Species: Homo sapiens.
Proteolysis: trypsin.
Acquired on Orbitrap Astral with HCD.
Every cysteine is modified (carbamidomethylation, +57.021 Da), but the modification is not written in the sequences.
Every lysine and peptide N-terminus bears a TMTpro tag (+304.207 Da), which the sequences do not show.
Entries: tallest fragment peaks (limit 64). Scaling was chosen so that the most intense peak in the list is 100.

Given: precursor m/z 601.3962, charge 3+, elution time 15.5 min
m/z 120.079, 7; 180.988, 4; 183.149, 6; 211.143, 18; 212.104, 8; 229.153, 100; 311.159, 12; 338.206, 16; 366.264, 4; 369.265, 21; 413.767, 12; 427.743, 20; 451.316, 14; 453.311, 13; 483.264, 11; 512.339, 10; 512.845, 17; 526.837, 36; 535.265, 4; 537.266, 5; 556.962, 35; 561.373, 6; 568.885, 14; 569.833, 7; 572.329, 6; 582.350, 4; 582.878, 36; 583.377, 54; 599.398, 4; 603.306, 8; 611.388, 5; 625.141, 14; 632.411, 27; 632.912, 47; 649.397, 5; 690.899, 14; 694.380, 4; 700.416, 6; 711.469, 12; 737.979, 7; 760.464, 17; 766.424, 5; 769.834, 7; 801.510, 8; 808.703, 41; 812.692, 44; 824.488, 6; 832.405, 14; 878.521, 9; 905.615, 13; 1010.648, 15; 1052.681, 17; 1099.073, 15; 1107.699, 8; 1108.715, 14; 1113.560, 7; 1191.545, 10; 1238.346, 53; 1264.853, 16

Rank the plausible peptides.
KPAFLVPIVPL
Match probability: 99%
Also possible: -

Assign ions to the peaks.
m/z 229.15: y2
m/z 369.27: b1++
m/z 905.62: b3
m/z 453.31: b3++
m/z 1052.68: b4
m/z 526.84: b4++
m/z 583.38: b5++
m/z 632.91: b6++
m/z 737.98: b8++
m/z 211.14: y2-H2O
m/z 120.08: Imm-F

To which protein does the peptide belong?
Plasminogen receptor (KT) (PLGRKT, Q9HBL7), residues 77 to 87.

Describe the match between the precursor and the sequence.
Compared with the calculated m/z (601.3982), the error amounts to -3.3 ppm.